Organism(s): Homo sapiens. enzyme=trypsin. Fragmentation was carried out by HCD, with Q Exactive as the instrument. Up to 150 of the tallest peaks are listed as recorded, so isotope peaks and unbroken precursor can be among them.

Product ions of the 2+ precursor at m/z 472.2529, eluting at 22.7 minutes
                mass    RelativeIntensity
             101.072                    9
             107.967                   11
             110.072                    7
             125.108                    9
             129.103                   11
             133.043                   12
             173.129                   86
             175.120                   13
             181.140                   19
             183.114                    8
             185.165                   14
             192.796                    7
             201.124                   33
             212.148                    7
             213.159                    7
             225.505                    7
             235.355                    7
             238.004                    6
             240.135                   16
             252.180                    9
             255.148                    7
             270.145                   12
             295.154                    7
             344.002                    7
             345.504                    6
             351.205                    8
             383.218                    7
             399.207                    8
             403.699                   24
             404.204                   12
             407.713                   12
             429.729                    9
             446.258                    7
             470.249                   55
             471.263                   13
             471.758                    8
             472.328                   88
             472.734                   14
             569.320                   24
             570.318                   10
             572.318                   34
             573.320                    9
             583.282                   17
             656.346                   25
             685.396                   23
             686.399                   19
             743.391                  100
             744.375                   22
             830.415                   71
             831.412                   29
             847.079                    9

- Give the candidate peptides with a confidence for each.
  LSSSVSAMR[+6.0201]
Assignment confidence: 99%

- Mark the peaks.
  a2 173.129 | y1 181.140 | b2-H2O 183.114 | b2 201.124 | b3-H2O 270.145 | y2-NH3 295.154 | y3 383.218 | y4 470.249 | y5 569.320 | y6 656.346 | y7 743.391 | y8 830.415 | y8 iso1 831.412

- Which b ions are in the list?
  b2.

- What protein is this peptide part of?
  CLIP-associating protein 2 (CLASP2, O75122), residues 582 to 590.

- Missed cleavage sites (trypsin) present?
  Missed cleavages: none.